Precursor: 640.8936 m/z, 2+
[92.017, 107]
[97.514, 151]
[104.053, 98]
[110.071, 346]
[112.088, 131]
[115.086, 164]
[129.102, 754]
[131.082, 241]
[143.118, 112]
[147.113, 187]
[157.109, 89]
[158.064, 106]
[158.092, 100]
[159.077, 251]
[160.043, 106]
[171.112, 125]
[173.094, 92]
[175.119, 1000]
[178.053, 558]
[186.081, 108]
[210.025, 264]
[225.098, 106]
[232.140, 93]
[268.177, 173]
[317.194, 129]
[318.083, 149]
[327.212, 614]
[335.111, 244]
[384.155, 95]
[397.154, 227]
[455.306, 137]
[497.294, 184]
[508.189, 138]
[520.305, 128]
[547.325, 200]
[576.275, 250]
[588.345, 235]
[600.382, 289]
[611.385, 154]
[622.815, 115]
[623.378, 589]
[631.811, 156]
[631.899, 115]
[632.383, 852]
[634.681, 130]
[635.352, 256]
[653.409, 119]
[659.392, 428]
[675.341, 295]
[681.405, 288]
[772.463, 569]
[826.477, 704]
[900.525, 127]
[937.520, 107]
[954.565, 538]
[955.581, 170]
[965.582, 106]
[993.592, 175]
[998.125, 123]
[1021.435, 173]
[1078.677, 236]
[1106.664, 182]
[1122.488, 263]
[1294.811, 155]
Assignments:
- R-NH3 immonium, 112.088
- a2, 143.118
- y1-H2O, 157.109
- y1-NH3, 158.092
- b2, 171.112
- y1, 175.119
- b3, 327.212
- b4, 455.306
- b10++, 497.294
- y10-NH3++, 547.325
- y6, 600.382
- precursor-NH3++, 632.383
- a6, 653.409
- b6, 681.405
- y8, 826.477
- y9, 954.565
- a10, 965.582
- b10, 993.592
- a11, 1078.677
- b11, 1106.664
Ranked matches: {"GLRKPEVGGVIR": "firm, 99%"}
Theoretical neutral mass: 1279.7725 Da
Bonds covered: 6 of 11
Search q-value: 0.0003
From protein: Large ribosomal subunit protein uL11m (MRPL11, Q9Y3B7)
Protein positions: 10-21
Species: Homo sapiens
Order not fixed by the main ion series: G1-L2, P5-E6, V7-V10

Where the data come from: The study covers Homo sapiens and Mus musculus. Digestion protease: trypsin. The instrument was Q Exactive.